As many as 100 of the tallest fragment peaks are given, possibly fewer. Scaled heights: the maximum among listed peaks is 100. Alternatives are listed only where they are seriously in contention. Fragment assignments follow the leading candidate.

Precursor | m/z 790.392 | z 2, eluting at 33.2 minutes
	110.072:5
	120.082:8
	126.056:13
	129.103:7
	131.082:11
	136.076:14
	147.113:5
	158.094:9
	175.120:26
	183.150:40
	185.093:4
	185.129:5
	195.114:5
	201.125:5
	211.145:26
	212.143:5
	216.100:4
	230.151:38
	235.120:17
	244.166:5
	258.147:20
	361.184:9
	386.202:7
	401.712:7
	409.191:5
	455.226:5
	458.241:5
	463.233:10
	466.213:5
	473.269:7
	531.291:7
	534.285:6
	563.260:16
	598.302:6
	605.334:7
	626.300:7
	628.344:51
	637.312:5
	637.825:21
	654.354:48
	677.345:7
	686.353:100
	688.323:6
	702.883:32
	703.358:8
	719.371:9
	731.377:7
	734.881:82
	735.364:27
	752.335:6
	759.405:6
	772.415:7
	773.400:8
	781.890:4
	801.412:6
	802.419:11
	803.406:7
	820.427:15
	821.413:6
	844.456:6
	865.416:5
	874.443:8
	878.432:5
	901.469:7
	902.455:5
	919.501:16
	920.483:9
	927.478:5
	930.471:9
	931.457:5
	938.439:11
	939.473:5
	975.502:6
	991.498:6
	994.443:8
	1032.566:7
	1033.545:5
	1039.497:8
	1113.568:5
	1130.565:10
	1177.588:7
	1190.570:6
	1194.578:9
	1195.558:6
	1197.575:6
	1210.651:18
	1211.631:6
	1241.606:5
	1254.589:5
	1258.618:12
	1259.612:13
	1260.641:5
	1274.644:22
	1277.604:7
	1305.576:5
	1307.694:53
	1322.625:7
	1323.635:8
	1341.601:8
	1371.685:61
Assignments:
mz,ion
175.120,y1 +R
409.191,y3 +SM(+15.99)
637.312,y5 +LD
752.335,y6 +D
865.416,y7 +I
994.443,y8 +E
1194.578,y10 +SL
1322.625,y11 +Q
258.147,b2 +(+57.02)-TV
386.202,b3 +Q
1258.618,b11
158.094,y1-NH3
801.412,y7-CH4SO
1305.576,y11-NH3
455.226,b4-H2O
1241.606,b11-NH3
131.082,a1
230.151,a2
781.890,parent-NH3^2+
1259.612,b11 isotope
1323.635,y11 isotope
ID: (+57.02)-TVQSLEIDLDSM(+15.99)R 35%
Measured neutral mass: 1578.769 Da

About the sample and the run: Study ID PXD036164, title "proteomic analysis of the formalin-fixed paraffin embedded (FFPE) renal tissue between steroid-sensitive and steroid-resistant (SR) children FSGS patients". Sampled organism(s): Homo sapiens. The sample: material: kidney biopsy, formalin-fixed paraffin-embedded; clinical group: focal segmental glomerulosclerosis (children). The digestion used trypsin. Mass spectrometer: Q Exactive HF. Fragmentation method: HCD.